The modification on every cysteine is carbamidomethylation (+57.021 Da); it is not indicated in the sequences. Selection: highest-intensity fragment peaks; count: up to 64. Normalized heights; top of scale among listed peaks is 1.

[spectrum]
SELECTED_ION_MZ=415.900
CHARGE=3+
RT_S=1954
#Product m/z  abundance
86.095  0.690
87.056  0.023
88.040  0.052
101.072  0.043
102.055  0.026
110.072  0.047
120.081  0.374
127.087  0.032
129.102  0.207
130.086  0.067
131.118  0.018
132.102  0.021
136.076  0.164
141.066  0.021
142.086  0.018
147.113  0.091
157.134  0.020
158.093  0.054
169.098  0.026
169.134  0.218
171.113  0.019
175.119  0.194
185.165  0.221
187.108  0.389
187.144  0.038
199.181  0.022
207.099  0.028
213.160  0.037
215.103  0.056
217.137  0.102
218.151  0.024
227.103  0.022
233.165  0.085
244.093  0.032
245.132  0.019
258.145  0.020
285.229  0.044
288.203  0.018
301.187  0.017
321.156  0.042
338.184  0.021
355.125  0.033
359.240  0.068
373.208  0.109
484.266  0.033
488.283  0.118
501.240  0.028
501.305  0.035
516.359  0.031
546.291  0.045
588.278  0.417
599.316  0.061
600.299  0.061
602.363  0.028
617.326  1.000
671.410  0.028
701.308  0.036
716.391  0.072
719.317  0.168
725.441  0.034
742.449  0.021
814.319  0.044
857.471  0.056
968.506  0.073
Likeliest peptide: FLQDAGLKPEK - confident, 99%
Modified residues: none; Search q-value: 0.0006; Protein: Glucose-6-phosphate isomerase (pgi, A0A0B7H033); Location: 227-237; Observed mass: 1244.678 Da
Matched peaks: {"86.10": "immonium L/I", "88.04": "immonium D", "101.07": "immonium Q", "102.06": "immonium E", "120.08": "immonium F", "129.10": "y_1-H2O", "130.09": "y_1-NH3", "147.11": "y_1", "187.11": "y_3 2+", "233.17": "a_2", "244.09": "int DAG", "258.15": "y_2-H2O", "373.21": "y_3", "484.27": "y_9-H2O 2+", "501.31": "y_4", "671.41": "y_6", "742.45": "y_7", "857.47": "y_8", "968.51": "y_9-NH3"}
Looks chimeric with: DVEEALR/2 at m/z 416.21, with y_1 175.12, b_2 215.10, y_2 288.20, y_3 359.24, y_4 488.28, y_5 617.33, y_6 716.39

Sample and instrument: The digest was prepared with trypsin. The instrument was Q Exactive.